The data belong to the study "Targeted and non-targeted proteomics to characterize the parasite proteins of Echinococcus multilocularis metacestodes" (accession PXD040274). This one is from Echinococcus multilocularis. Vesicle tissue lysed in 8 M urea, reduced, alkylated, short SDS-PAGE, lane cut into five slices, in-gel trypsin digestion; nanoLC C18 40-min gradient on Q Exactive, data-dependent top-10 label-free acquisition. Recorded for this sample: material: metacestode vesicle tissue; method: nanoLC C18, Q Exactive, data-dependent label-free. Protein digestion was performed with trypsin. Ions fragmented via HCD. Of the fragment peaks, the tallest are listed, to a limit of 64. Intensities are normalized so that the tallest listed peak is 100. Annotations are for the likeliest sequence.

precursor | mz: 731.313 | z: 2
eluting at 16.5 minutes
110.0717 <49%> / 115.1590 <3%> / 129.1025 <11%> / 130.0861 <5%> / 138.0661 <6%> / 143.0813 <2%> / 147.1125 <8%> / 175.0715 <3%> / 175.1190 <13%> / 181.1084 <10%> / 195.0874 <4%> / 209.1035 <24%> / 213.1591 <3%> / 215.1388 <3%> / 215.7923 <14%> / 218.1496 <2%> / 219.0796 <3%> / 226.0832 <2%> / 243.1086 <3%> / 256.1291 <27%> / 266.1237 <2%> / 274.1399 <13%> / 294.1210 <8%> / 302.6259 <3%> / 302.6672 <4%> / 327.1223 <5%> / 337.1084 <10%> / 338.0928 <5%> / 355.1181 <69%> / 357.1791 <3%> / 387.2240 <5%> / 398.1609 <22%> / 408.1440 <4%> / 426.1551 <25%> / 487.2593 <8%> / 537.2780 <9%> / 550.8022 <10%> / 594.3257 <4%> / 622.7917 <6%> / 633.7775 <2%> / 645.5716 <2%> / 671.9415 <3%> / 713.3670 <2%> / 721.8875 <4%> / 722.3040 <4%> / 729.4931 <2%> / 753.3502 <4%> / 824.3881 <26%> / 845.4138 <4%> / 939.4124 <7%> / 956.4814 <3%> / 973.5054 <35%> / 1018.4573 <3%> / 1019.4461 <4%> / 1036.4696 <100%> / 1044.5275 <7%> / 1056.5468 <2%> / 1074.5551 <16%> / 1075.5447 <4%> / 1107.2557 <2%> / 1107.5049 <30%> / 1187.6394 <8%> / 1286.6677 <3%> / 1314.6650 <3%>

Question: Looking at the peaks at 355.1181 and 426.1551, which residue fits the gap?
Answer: For a gap of 71.0370, the match is alanine (A), with residue mass 71.0371.

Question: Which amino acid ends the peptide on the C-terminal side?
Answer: R, arginine.

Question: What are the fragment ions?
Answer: y1 +R (175.12), y4 +YAQ (537.28), y6 +SE (753.35), y7 +A (824.39), y8 +D (939.41), y9 +P (1036.47), y10 +A (1107.50), y11^2+ +H (622.79), b3 +C(cam)GH (355.12), b4 +A (426.16), y9-H2O (1018.46), y9-NH3 (1019.45), b3-H2O (337.11), b4-H2O (408.14), a3 (327.12), a4 (398.16), p-H2O^2+ (722.30), int(HA-CO) (181.11), int(GH) (195.09), int(HA) (209.10), int(GHA) (266.12), Imm-H (110.07)

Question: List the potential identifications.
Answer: C(cam)GHAPDASEYAQR - very high

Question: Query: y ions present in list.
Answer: y1, y4, y6, y7, y8, y9, y10 and y11.